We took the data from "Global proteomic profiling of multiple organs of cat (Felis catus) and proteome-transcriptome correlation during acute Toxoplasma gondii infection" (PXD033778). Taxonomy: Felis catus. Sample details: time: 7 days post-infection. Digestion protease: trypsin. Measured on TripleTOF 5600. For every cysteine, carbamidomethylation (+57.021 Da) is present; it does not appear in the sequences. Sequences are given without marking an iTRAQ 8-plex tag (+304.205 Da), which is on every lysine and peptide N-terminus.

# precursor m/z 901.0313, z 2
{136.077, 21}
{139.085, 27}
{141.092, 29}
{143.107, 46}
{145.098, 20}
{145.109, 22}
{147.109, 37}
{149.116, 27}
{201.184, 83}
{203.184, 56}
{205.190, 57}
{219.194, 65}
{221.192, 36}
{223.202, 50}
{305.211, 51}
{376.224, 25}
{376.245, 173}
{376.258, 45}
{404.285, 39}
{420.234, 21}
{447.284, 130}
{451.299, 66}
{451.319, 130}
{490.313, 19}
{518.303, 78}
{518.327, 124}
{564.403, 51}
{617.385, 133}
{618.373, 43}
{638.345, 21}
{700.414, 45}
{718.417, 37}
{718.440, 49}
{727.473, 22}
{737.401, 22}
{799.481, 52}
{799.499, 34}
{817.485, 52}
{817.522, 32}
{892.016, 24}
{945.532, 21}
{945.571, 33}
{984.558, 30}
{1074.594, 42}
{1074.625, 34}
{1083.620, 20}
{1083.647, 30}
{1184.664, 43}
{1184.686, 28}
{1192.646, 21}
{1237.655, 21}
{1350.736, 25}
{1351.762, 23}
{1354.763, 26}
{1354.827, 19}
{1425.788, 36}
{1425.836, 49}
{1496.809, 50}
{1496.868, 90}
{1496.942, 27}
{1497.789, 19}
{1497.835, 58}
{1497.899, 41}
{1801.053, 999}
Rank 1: AAAVTVQEYLK (confident, 99%)
Share of listed intensity explained: 32%
Bond coverage: 10 of 10
Source protein: Villin-1 (VIL1, A0ABI7YPH3)
Protein positions: 673-683
Stretches of unproven order: none
Fragment matches:
136.077,immonium Y
305.211,whole tag
376.245,b1
447.284,b2
451.319,y1
518.327,b3
564.403,y2
617.385,b4
718.440,b5
727.473,y3
799.499,b6-H2O
817.522,b6
892.016,parent-H2O^2
945.571,b7
984.558,y5
1074.625,b8
1083.647,y6
1184.686,y7
1237.655,b9
1350.736,b10
1354.763,y9
1425.836,y10